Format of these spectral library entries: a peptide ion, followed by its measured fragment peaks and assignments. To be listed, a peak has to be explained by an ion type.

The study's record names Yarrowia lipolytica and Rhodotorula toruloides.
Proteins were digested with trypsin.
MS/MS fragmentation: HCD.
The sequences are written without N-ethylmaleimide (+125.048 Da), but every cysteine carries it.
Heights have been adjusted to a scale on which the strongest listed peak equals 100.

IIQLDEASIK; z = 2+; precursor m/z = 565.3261
129.102 2 y1-H2O
130.086 1 y1-NH3
147.112 5 y1
199.180 81 a2
214.155 3 int IQ-CO
227.175 26 b2
242.150 9 int IQ
245.077 2 int DE
260.197 3 y2
316.114 2 int DEA
322.667 1 y6-H2O^2+
337.223 1 b3-H2O
347.229 7 y3
355.234 17 b3
357.177 1 int QLD
418.266 9 y4
443.238 33 y8-H2O^2+
452.242 8 y8^2+
468.317 1 b4
500.275 1 y9-NH3^2+
508.785 9 y9^2+
529.302 1 y5-H2O
547.308 10 y5
662.335 27 y6
775.418 55 y7
885.466 13 y8-H2O
886.451 33 y8-NH3
903.476 100 y8
1016.559 13 y9
Match confidence: very strong, 99%

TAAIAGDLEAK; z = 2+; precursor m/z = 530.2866
129.101 5 y1-H2O
145.096 37 a2
147.112 4 y1
157.132 16 int AI-CO
173.091 49 b2
185.127 6 int AI
201.122 3 y2-NH3
218.148 5 y2
226.117 4 b3-H2O
244.128 57 b3
256.165 2 int AAI
329.182 2 y3-H2O
329.217 10 a4
347.190 2 y3
357.212 9 b4
408.726 4 y8^2+
410.237 4 b5-H2O
460.275 7 y4
521.281 7 prec-H2O^2+
575.302 3 y5
632.323 38 y6
703.360 100 y7
816.443 40 y8
887.481 62 y9
958.526 3 y10
Match confidence: very strong, 99%